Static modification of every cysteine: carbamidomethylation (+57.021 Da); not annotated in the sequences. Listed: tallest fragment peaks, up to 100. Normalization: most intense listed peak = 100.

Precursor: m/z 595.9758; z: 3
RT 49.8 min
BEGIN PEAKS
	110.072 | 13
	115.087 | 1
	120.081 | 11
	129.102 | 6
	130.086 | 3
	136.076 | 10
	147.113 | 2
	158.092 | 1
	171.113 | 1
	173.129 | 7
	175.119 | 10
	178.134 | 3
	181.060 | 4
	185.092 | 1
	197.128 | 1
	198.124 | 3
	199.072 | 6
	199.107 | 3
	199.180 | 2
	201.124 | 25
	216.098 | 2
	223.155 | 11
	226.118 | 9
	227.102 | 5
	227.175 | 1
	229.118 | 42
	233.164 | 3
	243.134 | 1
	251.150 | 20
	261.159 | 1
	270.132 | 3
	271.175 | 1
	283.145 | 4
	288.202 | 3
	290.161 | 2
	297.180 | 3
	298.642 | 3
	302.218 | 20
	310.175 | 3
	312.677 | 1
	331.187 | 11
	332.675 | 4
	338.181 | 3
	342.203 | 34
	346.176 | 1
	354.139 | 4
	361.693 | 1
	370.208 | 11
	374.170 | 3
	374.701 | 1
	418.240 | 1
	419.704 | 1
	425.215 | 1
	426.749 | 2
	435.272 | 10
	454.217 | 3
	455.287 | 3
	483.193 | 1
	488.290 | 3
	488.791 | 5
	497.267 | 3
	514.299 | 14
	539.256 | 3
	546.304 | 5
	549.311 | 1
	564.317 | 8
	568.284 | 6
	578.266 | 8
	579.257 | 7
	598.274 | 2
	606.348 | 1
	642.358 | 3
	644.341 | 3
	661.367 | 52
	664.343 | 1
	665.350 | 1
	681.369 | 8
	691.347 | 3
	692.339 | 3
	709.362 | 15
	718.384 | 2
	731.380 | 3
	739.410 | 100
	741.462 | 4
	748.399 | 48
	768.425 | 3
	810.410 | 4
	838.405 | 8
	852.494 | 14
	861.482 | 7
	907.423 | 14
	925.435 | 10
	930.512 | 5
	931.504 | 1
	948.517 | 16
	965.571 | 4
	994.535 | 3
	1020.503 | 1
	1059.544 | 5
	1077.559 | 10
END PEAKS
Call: HLSSNGLESLSPEFLR (99%)
Chemical formula: C78H124N22O26
Calculated mass: 1784.9057 Da
Precursor error: -0.1 ppm
Source protein: Leucine-rich alpha-2-glycoprotein (LRG1, P02750)
Protein positions: 98-113
Species: Homo sapiens
Ions assigned: [(175.119, "y1"), (288.202, "y2"), (435.272, "y3"), (564.317, "y4"), (661.367, "y5"), (331.187, "y5^2"), (748.399, "y6"), (374.701, "y6^2"), (861.482, "y7"), (948.517, "y8"), (1077.559, "y9"), (251.150, "b2"), (338.181, "b3"), (425.215, "b4"), (539.256, "b5"), (270.132, "b5^2"), (298.642, "b6^2"), (709.362, "b7"), (838.405, "b8"), (419.704, "b8^2"), (925.435, "b9"), (158.092, "y1-17"), (271.175, "y2-17"), (418.240, "y3-17"), (546.304, "y4-18"), (644.341, "y5-17"), (731.380, "y6-17"), (930.512, "y8-18"), (1059.544, "y9-18"), (578.266, "b6-18"), (579.257, "b6-17"), (691.347, "b7-18"), (692.339, "b7-17"), (346.176, "b7-18^2"), (907.423, "b9-18"), (454.217, "b9-18^2"), (1020.503, "b10-18"), (223.155, "a2"), (681.369, "a7"), (810.410, "a8"), (171.113, "int(GL)"), (173.129, "int(LS-28)"), (185.092, "int(SP)"), (199.107, "int(PE-28)"), (201.124, "int(LS)"), (227.102, "int(PE)"), (233.164, "int(FL-28)"), (243.134, "int(LE)"), (261.159, "int(FL)"), (374.170, "int(PEF)"), (110.072, "immonium H"), (120.081, "immonium F")]

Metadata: The sample comes from Homo sapiens. The experiment used HCD for fragmentation.